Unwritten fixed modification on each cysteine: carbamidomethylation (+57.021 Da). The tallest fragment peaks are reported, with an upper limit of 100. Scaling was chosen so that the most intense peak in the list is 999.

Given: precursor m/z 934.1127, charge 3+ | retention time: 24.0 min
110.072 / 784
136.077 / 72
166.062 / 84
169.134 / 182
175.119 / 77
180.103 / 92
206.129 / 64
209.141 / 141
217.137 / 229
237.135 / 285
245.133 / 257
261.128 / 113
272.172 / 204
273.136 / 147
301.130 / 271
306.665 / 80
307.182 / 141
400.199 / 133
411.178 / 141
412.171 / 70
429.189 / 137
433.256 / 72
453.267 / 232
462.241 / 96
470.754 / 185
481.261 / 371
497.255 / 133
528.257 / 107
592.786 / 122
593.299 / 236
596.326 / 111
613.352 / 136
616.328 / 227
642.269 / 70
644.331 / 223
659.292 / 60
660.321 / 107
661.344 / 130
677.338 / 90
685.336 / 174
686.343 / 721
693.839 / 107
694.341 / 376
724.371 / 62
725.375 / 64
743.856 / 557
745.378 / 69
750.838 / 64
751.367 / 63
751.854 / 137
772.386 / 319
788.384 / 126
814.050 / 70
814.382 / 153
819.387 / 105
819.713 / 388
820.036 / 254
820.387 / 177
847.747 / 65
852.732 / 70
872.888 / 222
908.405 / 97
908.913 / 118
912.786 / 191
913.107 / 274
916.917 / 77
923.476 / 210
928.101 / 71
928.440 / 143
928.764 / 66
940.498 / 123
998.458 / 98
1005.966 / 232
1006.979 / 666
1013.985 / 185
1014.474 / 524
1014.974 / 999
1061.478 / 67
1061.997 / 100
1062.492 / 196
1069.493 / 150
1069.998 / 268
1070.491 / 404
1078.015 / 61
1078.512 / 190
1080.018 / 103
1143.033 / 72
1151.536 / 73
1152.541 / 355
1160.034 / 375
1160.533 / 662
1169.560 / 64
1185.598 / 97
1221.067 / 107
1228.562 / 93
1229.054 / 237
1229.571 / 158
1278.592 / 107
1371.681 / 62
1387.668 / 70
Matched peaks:
ion	m/z
y1 +R	175.12
y2 +P	272.17
y5 +QGR	613.35
y5 2+	307.18
y8 +PTE	940.50
y8 2+	470.75
y11 +GST	1185.60
y11 2+	593.30
y12 +W	1371.68
y12 2+	686.34
y13 2+ +D	743.86
y17 2+	908.91
y19 2+ +PV	1006.98
y21 2+ +YQ	1152.54
y22 2+ +H	1221.07
y22 3+	814.38
b2 +LM[Oxidation]	261.13
b4 +VH	497.26
b5 +Y	660.32
b6 +Q	788.38
y3-NH3 2+	206.13
y5-NH3	596.33
y6-NH3	725.38
y8-NH3	923.48
y8-NH3 2+	462.24
y12-H2O 2+	677.34
y19-NH3 2+	998.46
y20-H2O 2+	1062.00
y20-NH3 2+	1062.49
b4-CH4SO	433.26
parent-H2O 3+	928.10
parent-NH3 3+	928.44
internal VHY	400.20
internal HYQ	429.19
internal VHYQ	528.26
imm H	110.07
imm Y	136.08
First choice: LM[Oxidation]VHYQPVAGSDDWGSTPTEQGRPR
Estimated confidence: fairly confident, 95%
Competing matches: none in contention
Formula: C120H182N36O40S | Precursor error: +4.6 ppm | Intensity explained: 37% | Bond coverage: 13 of 24 | From protein: Triacylglycerol hydrolase DDHD2 (DDHD2, O94830) | Species: Homo sapiens | Residues the ladder does not order: L1-M2, P7-V8, A9-D12, G15-T17, P18-E20, Q21-R23

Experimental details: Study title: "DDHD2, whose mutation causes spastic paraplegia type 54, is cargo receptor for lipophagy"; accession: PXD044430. Sample species: Homo sapiens. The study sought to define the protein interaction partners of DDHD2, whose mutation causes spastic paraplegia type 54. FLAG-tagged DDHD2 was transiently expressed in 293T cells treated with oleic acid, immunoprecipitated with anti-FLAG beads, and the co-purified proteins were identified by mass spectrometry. Conditions of this sample: strain: 293T; material: cell lysate; genotype: FLAG-DDHD2 overexpression; treatment: oleic acid; extract: anti-FLAG immunoprecipitation. Proteins were proteolysed with trypsin. Mass spectrometer Orbitrap Fusion Lumos, fragmentation HCD.